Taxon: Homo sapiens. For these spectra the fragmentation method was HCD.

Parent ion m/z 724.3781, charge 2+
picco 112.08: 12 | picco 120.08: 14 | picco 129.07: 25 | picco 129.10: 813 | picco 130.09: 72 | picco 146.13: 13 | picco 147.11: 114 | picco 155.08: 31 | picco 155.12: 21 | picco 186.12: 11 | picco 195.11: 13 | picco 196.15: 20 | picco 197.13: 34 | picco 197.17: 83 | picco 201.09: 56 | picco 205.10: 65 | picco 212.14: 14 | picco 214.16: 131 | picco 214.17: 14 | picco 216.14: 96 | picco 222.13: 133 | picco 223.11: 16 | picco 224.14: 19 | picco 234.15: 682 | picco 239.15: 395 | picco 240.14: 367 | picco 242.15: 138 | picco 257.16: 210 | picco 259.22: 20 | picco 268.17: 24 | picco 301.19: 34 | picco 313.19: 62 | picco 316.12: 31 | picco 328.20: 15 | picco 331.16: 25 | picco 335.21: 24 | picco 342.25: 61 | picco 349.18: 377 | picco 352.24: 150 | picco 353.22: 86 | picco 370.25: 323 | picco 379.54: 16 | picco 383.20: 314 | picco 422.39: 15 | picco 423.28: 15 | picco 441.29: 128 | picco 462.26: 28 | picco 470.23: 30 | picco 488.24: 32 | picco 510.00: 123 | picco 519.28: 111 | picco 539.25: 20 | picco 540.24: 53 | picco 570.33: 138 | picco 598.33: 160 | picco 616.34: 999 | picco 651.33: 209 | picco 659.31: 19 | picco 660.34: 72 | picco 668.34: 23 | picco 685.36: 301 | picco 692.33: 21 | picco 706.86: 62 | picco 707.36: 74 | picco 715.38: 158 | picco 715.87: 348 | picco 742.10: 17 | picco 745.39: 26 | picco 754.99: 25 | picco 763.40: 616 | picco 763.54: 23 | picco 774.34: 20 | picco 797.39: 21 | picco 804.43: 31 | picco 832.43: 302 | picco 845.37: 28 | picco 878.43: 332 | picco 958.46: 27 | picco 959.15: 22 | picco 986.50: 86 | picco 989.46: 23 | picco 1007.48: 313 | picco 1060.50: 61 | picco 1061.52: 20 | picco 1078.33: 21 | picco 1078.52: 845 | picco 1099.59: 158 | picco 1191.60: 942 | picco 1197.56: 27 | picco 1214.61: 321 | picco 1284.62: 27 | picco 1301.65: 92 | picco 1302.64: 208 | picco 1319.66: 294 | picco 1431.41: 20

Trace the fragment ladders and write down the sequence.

The uncharged mass of the precursor at m/z 724.3781 (2+) is 1446.742 Da.

Stepping through the y ions from the C-terminus, beginning from water plus a proton (19.018):
y1 147.11: +128.09 = K
y2 234.15: +87.04 = S
y3 349.18: +115.03 = D
y4 462.26: +113.08 = L/I
y5 519.28: +57.02 = G
y6 616.34: +97.06 = P
y7 763.40: +147.06 = F
y8 878.43: +115.03 = D
y9 1007.48: +129.05 = E
y10 1078.52: +71.04 = A
y11 1191.60: +113.08 = L/I
y12 1319.66: +128.06 = Q
Last y ion to whole peptide (MH+): 128.09 = K

Series: b; read from: N-terminus; start: a proton (1.007):
b2 257.16: +256.15 = a mass that would fit K + Q
b3 370.25: +113.09 = L/I
b4 441.29: +71.04 = A
b5 570.33: +129.04 = E
b6 685.36: +115.03 = D
b7 832.43: +147.07 = F
b9 986.50: +154.07 = a mass that would fit G + P
b10 1099.59: +113.09 = L/I
b11 1214.61: +115.02 = D
b12 1301.65: +87.04 = S
Mass difference, last b ion to MH+ minus H2O: 128.09 = K

Calculated mass 1446.735 Da; matched peptide KQIAEDFPGIDSK. The masses do not tell L from I, so that choice is not read from the ladders.

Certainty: 0.99
Fragment matches: 147.11 y1 +K, 234.15 y2 +S, 349.18 y3 +D, 462.26 y4 +I, 519.28 y5 +G, 616.34 y6 +P, 763.40 y7 +F, 878.43 y8 +D, 1007.48 y9 +E, 1078.52 y10 +A, 1191.60 y11 +I, 1319.66 y12 +Q, 660.34 y12^2, 257.16 b2 +KQ, 370.25 b3 +I, 441.29 b4 +A, 570.33 b5 +E, 685.36 b6 +D, 832.43 b7 +F, 986.50 b9 +PG, 1099.59 b10 +I, 1214.61 b11 +D, 1301.65 b12 +S, 651.33 b12^2, 129.10 y1-H2O, 130.09 y1-NH3, 216.14 y2-H2O, 331.16 y3-H2O, 598.33 y6-H2O, 745.39 y7-H2O, 989.46 y9-H2O, 1060.50 y10-H2O, 1302.64 y12-NH3, 239.15 b2-H2O, 240.14 b2-NH3, 352.24 b3-H2O, 353.22 b3-NH3, 423.28 b4-H2O, 1284.62 b12-NH3, 342.25 a3, 804.43 a7, 715.38 prec-H2O^2, 715.87 prec-NH3^2, 155.08 internal PG, 201.09 internal AE, 214.16 internal QI-CO, 242.15 internal QI, 268.17 internal PGI, 313.19 internal QIA, 316.12 internal AED, 383.20 internal PGID, 470.23 internal PGIDS, 120.08 F immonium